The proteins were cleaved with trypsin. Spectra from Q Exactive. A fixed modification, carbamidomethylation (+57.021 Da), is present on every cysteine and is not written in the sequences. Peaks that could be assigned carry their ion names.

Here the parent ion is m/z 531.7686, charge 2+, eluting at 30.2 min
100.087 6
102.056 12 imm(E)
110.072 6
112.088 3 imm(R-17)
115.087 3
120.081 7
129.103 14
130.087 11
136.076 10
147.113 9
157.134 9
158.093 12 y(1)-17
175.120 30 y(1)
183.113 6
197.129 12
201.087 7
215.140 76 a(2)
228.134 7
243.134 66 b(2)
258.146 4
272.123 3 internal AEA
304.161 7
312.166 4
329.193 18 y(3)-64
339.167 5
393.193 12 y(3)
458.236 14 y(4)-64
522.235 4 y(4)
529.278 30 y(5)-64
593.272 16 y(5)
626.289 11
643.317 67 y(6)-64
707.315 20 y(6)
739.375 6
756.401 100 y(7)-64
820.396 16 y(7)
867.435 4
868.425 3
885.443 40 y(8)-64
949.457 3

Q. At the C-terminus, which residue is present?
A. R, arginine.

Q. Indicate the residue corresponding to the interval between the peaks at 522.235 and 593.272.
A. It works out to 71.037, which fits alanine (A) (residue mass 71.037).

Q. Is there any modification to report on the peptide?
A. Yes. Reportable: oxidation on M8.

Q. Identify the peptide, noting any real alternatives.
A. IELNAEAM(+15.99)R
Probability correct: 99%
Next best: none in contention

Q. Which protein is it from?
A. PilZ domain-containing protein (HMPREF9195_01246, A0AA87NM36, Treponema medium), residues 155 to 163.